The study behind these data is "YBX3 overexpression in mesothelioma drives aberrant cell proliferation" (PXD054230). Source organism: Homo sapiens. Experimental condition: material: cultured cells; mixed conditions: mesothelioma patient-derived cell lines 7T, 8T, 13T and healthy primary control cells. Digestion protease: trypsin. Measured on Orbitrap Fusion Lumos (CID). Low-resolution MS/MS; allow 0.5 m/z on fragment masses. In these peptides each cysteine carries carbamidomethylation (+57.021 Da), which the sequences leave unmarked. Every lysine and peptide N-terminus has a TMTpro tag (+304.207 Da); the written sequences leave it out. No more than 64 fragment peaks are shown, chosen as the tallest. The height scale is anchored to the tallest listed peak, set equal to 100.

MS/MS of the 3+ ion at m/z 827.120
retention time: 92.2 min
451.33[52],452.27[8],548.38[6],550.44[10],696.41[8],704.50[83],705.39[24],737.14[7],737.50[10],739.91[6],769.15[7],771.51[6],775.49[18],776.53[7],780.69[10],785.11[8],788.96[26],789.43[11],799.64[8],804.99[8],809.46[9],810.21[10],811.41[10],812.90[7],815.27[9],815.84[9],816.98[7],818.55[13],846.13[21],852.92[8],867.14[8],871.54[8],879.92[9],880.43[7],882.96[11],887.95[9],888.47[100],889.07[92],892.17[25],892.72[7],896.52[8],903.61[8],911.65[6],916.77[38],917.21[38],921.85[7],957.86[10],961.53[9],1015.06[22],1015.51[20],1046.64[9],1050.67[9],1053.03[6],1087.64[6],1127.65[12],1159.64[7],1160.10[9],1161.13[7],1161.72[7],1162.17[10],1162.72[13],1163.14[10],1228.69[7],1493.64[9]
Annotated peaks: 451.33 = y1+, 550.44 = y2+, 704.50 = y4+, 705.39 = y4+ iso1, 737.50 = b4+, 775.49 = y5+, 776.53 = y5+ iso1, 788.96 = b11++, 815.27 = y12++, 852.92 = b12++, 888.47 = b13++, 903.61 = y6+, 1015.06 = b16++, 1050.67 = y7+, 1127.65 = b7+, 1228.69 = b8+
Suggested sequence: DVFANYLTSNFQAPGVK
How sure: 99%
Alternatives: n/a
Calculated mass: 2478.3404 Da
Bond coverage: 10 of 16